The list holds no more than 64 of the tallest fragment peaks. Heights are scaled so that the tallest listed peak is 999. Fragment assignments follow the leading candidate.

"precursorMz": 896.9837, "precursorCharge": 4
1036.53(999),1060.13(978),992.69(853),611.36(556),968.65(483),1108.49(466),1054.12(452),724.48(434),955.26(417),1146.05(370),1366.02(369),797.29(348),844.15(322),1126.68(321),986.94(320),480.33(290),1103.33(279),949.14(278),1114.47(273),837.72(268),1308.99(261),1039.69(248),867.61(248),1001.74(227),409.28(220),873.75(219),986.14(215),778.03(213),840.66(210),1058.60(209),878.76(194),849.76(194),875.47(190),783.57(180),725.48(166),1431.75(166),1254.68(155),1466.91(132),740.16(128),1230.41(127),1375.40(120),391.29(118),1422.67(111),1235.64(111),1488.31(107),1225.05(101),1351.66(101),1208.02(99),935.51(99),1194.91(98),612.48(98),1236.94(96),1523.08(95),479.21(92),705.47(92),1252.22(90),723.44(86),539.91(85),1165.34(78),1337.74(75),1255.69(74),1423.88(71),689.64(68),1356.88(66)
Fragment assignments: 409.28 [y3], 480.33 [y4], 611.36 [y5], 724.48 [y6], 968.65 [y8], 1039.69 [y9], 1126.68 [y10], 1254.68 [y12], 778.03 [b22(3+)], 1194.91 [b23(2+)], 1230.41 [b24(2+)], 849.76 [b25(3+)], 1431.75 [b28(2+)], 1488.31 [b29(2+)], 1146.05 [b33(3+)], 391.29 [y3-H2O], 1351.66 [y13-H2O], 1366.02 [b27-H2O(2+)], 992.69 [b29(3+) or b19-H2O(2+)], 612.48 [y5 13C], 725.48 [y6 13C], 1255.69 [y12 13C]
Best hit: LK(+4)PAFIK(+4)PYGTVTAANSSFLTDGASAMLIMAEEK(+4), 0.99
Theoretical neutral mass: 3583.9059 Da
Matched intensity: 38%
Bond coverage: 10 of 33
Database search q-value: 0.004
Observed mass: 3583.906 Da
Order taken from the database: L1-D22, M27-L28

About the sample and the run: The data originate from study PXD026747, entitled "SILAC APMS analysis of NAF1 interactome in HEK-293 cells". The sample analysed here came from Homo sapiens. Conditions of this sample: strain: Flp-In T-REx 293; material: cells; time: 3 h induction. Enzymatic digestion was performed using trypsin. Instrument | LTQ Orbitrap Elite. MS2 resolution: low (0.5 m/z tolerance).